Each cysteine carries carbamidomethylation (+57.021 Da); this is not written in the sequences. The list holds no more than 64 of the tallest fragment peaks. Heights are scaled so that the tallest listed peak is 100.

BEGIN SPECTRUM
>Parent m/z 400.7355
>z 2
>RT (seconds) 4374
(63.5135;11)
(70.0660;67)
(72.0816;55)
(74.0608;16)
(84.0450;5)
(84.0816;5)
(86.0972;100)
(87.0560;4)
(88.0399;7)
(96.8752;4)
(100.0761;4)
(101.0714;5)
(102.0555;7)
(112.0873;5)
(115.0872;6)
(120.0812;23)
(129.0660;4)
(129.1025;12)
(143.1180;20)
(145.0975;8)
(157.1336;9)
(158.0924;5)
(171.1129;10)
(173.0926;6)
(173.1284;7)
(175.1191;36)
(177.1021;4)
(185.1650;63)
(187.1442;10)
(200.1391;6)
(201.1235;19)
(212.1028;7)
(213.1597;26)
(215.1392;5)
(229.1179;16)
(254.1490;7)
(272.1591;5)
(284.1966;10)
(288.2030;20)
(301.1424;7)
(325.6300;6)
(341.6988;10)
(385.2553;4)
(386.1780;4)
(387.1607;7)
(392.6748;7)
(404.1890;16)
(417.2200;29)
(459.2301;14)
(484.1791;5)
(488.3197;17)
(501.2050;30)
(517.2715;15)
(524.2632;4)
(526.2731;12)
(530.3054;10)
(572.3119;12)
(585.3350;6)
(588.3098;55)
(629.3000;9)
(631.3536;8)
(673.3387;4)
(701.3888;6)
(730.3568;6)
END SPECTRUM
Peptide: VIAIGGDR 99%
Mods: none | Precursor error: +1.6 ppm | Backbone bonds with an ion: 5 of 7 | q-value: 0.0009 | Measured neutral mass: 799.456 Da | Residues the ladder does not order: G5-D7
Identified fragments: 86.10 is imm. L/I | 185.17 is a2 | 72.08 is imm. V | 588.31 is y6 | 175.12 is y1 | 213.16 is b2 | 143.12 is internal IG-CO | 404.19 is y4 | 517.27 is y5 | 284.20 is b3 | 171.11 is internal IG | 88.04 is imm. D | 387.16 is y4-NH3 | 701.39 is y7 | 112.09 is imm. R-NH3 | 158.09 is y1-NH3 | 386.18 is y4-H2O

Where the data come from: Recorded for this sample: organism: Synechococcus; treatment: cyanophage infection. Peptides were produced with trypsin as the protease. Spectra were recorded on Q Exactive using HCD fragmentation.